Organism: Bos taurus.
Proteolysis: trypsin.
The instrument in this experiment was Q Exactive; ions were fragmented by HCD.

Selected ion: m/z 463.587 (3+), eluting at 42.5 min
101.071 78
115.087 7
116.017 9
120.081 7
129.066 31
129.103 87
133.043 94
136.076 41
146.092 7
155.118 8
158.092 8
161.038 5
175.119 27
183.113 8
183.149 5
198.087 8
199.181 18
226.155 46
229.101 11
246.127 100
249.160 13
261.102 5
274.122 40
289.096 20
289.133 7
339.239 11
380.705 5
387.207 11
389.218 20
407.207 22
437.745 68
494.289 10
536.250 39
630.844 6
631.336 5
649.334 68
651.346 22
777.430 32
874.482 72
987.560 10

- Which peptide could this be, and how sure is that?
  GAC(cam)LLPKIETMR
Confidence in the match: very high, 99%

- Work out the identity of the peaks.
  [(101.07, "a2"), (129.07, "b2"), (133.04, "imm. C(cam)"), (158.09, "y1-17"), (175.12, "y1"), (226.16, "int. PK"), (246.13, "int. C(cam)L-28"), (261.10, "a3"), (274.12, "int. C(cam)L"), (289.10, "b3"), (289.13, "y2-17"), (339.24, "int. LPK"), (380.71, "y6-17^2+"), (387.21, "int. C(cam)LL"), (389.22, "y6^2+"), (407.21, "y3"), (437.75, "y7^2+"), (494.29, "y8^2+"), (536.25, "y4"), (630.84, "y10^2+"), (649.33, "y5"), (777.43, "y6"), (874.48, "y7"), (987.56, "y8")]

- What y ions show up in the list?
  y1, y3, y4, y5, y6, y7, y8 and y10.

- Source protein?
  Albumin (ALB, P02769), residues 198 to 209.

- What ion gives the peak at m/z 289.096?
  The peak at m/z 289.096 belongs to b3, i.e. the first 3 residues (GAC), charge 1+.